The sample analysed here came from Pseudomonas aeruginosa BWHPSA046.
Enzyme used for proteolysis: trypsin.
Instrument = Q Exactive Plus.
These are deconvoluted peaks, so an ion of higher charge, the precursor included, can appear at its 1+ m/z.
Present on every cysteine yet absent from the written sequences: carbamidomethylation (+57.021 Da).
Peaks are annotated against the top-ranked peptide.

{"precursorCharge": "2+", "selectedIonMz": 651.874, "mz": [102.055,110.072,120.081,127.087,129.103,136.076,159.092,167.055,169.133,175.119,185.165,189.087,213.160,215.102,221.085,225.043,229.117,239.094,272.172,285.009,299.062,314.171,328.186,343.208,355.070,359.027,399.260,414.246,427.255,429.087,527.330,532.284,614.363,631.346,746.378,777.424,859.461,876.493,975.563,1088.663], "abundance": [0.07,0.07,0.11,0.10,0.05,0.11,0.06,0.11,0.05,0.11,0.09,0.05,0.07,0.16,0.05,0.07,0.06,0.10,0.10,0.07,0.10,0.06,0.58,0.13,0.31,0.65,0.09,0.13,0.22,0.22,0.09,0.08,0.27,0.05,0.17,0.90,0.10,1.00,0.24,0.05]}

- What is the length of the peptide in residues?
  12 residues.

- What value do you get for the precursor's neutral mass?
  Using (m/z − 1.00728) × 2, the mass is 1301.733 Da.

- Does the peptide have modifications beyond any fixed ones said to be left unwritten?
  No, nothing to report.

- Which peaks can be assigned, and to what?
  y1 +R at 175.119 | y2 +P at 272.172 | y3 +A at 343.208 | y4 +A at 414.246 | y5 +L at 527.330 | y6 +S at 614.363 | y7 +Y at 777.424 | y8 +V at 876.493 | y9 +V at 975.563 | b2 +VD at 215.102 | b3 +L at 328.186 | b4 +V at 427.255 | y8-NH3 at 859.461 | a4 at 399.260 | internal-LV-CO at 185.165 | internal-LV at 213.160 | internal-DL at 229.117 | imm. Y at 136.076

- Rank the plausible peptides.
  VDLVVYSLAAPR
Confidence in the match: very high
Competing matches: nothing close

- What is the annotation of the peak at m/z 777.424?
  The peak at m/z 777.424 belongs to y7, i.e. the last 7 residues (YSLAAPR), charge 1+.